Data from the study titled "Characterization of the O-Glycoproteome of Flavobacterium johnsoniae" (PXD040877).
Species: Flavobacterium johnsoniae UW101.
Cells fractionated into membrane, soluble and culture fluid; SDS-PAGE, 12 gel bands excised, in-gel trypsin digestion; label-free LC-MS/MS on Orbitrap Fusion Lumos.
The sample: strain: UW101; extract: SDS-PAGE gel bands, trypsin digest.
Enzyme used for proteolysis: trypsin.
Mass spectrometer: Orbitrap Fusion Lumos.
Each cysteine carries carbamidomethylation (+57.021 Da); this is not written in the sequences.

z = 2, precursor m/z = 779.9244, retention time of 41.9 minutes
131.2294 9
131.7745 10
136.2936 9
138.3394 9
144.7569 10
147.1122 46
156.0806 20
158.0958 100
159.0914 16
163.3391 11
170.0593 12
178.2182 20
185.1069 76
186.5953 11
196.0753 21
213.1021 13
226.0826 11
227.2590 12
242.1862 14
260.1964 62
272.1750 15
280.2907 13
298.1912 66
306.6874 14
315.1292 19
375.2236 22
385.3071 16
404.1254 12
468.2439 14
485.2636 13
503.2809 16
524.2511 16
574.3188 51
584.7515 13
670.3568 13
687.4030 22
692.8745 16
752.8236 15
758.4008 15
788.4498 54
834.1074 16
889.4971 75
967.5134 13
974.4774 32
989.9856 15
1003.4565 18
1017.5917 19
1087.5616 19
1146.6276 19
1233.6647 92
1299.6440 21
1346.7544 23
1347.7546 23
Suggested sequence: [Delta:H(2)C(2)]-WLSEKTTLAQDIK (very likely, 90%)
PTMs: an acetaldehyde adduct on the N-terminus | Precursor error: -3.9 ppm | Intensity explained: 59% | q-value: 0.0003 | Observed mass: 1557.834 Da
Interpreted peaks:
ion	m/z
y1	147.1122
y2	260.1964
y3	375.2236
y4	503.2809
y5	574.3188
y6	687.4030
y7	788.4498
y8	889.4971
y9	1017.5917
y10	1146.6276
y11	1233.6647
y12	1346.7544
b1	213.1021
b5	670.3568
b11	1299.6440
y2-H2O	242.1862
b4-H2O	524.2511
a1	185.1069
a2	298.1912
internal AQD	315.1292
immonium W	159.0914
y12 iso1	1347.7546